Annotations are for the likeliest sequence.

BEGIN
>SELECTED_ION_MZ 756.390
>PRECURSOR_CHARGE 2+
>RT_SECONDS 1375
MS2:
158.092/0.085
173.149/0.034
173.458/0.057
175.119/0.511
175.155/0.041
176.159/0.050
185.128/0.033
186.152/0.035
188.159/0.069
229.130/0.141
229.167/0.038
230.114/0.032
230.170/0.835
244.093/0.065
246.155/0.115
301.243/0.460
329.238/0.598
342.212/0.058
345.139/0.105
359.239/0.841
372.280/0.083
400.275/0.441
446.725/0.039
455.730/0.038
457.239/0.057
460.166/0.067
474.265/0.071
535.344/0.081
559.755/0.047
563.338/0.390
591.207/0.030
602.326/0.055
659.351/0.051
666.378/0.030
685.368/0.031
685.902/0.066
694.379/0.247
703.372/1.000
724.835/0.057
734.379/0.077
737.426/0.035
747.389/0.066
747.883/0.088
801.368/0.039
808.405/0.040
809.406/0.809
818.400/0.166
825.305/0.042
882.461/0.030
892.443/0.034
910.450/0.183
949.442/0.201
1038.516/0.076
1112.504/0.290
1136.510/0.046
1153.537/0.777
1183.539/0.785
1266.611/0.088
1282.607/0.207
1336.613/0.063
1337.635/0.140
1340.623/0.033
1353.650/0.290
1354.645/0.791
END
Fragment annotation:
- y1 +R, 175.119
- y2 +A, 246.155
- y3 +I, 359.239
- y4 +D, 474.265
- y5 +Q, 602.326
- y6 +T, 703.372
- y7 +D, 818.400
- y8 +M, 949.442
- y9 +Y, 1112.504
- y10 +A, 1183.539
- b1 +(tmt)-V, 329.238
- b2 +A, 400.275
- b3 +Y, 563.338
- b4 +M, 694.379
- b5 +D, 809.406
- b6 +T, 910.450
- b7 +Q, 1038.516
- b8 +D, 1153.537
- b9 +I, 1266.611
- y1-NH3, 158.092
- y2-NH3, 229.130
- y3-NH3, 342.212
- y4-NH3, 457.239
- y6-H2O, 685.368
- y7-NH3, 801.368
- b6-H2O, 892.443
- b8-NH3, 1136.510
- a1, 301.243
- a2, 372.280
- a3, 535.344
- a4, 666.378
- a6, 882.461
- prec-H2O++, 747.389
- internal IA, 185.128
- internal TQ, 230.114
- internal QD, 244.093
- internal DTQ, 345.139
- internal DTQD, 460.166
- cleaved tag, 230.170
- prec-H2O++ M+1, 747.883
Shortlist:
#1 (tmt)-VAYMDTQDIAR [high]
Cleavages seen: 10 of 10

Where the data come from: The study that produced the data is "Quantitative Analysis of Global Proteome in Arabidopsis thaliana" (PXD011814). Origin (species): Arabidopsis thaliana. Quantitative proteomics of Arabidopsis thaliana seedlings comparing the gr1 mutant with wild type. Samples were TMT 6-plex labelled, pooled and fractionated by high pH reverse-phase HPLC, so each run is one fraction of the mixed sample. Recorded for this sample: material: seedling. The proteins were cleaved with trypsin. The instrument was Q Exactive, and the fragmentation method was HCD.